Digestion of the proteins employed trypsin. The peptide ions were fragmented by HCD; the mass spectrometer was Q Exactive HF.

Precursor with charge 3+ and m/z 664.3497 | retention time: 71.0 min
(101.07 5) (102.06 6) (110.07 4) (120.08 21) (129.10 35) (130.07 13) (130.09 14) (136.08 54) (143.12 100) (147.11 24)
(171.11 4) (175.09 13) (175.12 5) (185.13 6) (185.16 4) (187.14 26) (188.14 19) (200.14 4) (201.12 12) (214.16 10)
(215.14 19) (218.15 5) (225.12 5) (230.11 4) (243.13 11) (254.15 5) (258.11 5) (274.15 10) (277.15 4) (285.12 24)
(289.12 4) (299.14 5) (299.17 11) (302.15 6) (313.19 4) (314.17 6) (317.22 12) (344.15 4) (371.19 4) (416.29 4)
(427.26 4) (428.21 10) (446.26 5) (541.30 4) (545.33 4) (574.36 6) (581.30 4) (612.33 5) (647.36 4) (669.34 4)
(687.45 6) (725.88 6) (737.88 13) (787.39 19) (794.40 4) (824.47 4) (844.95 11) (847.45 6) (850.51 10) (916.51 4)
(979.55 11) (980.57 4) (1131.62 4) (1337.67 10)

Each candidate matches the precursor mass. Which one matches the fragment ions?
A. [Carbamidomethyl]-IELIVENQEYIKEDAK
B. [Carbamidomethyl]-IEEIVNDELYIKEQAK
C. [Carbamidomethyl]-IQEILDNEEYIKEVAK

C fits best. Number of matched b and y ions: 3 for A, 3 for B and 15 for C.

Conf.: 0.90
Fragment assignments: 147.11 is y1 | 218.15 is y2 | 317.22 is y3 | 446.26 is y4 | 574.36 is y5 | 687.45 is y6 | 850.51 is y7 | 979.55 is y8 | 1337.67 is y11 | 669.34 is y11^2+ | 725.88 is y12^2+ | 171.11 is b1 | 299.17 is b2 | 428.21 is b3 | 541.30 is b4 | 129.10 is y1-H2O | 130.09 is y1-NH3 | 200.14 is y2-H2O | 201.12 is y2-NH3 | 143.12 is a1 | 215.14 is internal-EI-CO | 225.12 is internal-EI-H2O | 230.11 is internal-QE-CO | 243.13 is internal-EI | 258.11 is internal-QE | 277.15 is internal-YI | 371.19 is internal-QEI | 101.07 is immonium Q | 102.06 is immonium E | 136.08 is immonium Y